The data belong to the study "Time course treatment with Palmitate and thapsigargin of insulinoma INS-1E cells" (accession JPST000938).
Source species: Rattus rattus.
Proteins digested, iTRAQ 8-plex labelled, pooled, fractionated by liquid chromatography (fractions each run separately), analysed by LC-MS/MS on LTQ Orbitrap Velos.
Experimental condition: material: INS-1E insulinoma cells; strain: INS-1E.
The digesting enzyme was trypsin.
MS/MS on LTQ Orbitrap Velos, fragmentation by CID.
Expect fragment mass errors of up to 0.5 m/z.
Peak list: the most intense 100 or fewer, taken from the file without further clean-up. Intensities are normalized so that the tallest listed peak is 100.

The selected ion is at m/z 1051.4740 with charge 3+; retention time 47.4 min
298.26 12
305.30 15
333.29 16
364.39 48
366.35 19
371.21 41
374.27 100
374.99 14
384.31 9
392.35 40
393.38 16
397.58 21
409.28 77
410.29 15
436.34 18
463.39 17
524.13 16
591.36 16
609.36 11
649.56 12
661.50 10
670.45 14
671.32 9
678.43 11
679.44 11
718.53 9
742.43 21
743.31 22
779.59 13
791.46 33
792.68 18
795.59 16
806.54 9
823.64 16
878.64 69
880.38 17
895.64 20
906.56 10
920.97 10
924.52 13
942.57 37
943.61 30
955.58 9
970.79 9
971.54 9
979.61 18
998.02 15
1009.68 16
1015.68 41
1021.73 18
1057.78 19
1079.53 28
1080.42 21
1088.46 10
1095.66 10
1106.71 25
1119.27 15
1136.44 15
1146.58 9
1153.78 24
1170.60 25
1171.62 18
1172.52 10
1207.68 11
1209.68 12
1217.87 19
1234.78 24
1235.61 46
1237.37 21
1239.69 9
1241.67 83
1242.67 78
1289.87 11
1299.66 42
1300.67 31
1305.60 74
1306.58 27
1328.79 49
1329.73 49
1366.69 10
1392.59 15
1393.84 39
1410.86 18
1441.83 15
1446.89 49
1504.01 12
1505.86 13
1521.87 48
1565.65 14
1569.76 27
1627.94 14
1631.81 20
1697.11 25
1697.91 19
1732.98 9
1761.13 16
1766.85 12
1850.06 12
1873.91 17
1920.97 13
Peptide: (+304.21)-SEQSSM(+15.99)SIEFGQESPEHSLAM(+15.99)DFSR - 99%
Mods: an iTRAQ 8-plex tag on the N-terminus, oxidation on M6 and oxidation on M21
Formula: C124[13C]7H202N35[15N]O50S2
Theoretical neutral mass: 3151.4017 Da
Explained intensity: 30%
Backbone bonds with an ion: 11 of 24
Precursor neutral mass: 3151.400 Da
Order not shown by the fragments: E2-I8, F10-Q12, P15-E16, S18-L19, M21-D22, F23-R25
Assignments: b20 2+ = 1241.67, y3 = 409.28, y11 = 1305.60, y13 = 1521.87, a1 = 364.39, b9 = 1299.66, b1 = 392.35, y8 = 942.57, b9 isotope = 1300.67, y9 = 1079.53, y11 isotope = 1306.58, b8 = 1170.60, y6 = 742.43, y9 isotope = 1080.42, b12 = 1631.81, b8 isotope = 1171.62, y12 = 1392.59, y3 isotope = 410.29, b14 2+ or y8-H2O = 924.52, y5 = 671.32, y21 3+ or b5-NH3 = 806.54